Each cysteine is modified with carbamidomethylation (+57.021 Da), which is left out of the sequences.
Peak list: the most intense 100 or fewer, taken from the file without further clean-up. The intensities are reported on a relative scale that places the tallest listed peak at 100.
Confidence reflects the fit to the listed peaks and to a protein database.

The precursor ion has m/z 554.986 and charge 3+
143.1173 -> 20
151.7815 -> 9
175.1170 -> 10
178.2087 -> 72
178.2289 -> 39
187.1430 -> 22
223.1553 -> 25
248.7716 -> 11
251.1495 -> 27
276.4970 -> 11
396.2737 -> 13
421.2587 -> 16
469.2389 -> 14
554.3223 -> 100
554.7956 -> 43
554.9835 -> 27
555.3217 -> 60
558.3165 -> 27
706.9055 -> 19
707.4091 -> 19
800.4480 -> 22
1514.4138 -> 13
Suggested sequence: HLLTLADVK(+114.04)HVFR - very likely
Modifications: a diglycine remnant of ubiquitin on K9 | Explained intensity: 31% | Cleavages seen: 5 of 12 | Taxon: Homo sapiens | Precursor neutral mass: 1661.936 Da | Stretches of unproven order: H1-L2, L3-V8, V11-F12
Labelled peaks:
  251.1495 b2
  558.3165 y4
  554.9835 parent 3+
  223.1553 a2
  800.4480 y5
  706.9055 y11 2+
  707.4091 y11 2+ isotope
  421.2587 y3
  175.1170 y1

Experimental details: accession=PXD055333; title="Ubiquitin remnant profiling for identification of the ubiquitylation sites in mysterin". Organism(s): Homo sapiens. The digestion used trypsin. Which instrument and fragmentation? Orbitrap Fusion Lumos and HCD.